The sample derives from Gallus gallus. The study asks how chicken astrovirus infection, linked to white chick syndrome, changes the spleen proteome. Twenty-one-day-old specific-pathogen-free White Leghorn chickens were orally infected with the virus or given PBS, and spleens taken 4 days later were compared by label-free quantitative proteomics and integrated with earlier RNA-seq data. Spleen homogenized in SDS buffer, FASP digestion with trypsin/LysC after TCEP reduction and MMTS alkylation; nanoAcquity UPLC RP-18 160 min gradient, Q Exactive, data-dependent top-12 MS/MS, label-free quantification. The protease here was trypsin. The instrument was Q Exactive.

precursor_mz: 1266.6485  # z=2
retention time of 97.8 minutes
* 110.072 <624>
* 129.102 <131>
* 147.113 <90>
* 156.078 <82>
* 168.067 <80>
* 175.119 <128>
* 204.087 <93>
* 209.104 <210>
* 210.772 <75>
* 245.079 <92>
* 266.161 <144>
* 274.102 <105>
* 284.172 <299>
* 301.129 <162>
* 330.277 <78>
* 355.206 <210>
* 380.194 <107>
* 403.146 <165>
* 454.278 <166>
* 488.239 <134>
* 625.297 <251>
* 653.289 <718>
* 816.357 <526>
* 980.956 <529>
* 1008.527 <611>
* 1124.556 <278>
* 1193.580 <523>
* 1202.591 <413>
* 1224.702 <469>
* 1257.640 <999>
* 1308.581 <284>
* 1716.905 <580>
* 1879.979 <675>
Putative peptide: ASDELHYTYLDTFGRPVIVAHK
Probability: 90%
Lower-ranked matches: none found
Modifications: none
Theoretical neutral mass: 2531.2809 Da
Bond coverage: 9 of 21
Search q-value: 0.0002
Fragment matches: 1257.640: prec-H2O++; 653.289: b6; 1879.979: y16; 110.072: Imm-H; 816.357: b7; 1193.580: b21++; 1224.702: y11; 284.172: y2; 1308.581: b11; 625.297: a6; 209.104: internal-AH; 355.206: y3; 454.278: y4; 403.146: b4; 301.129: internal-HY; 266.161: y2-H2O; 129.102: y1-H2O; 380.194: internal-ELH; 274.102: b3; 245.079: internal-DE; 147.113: y1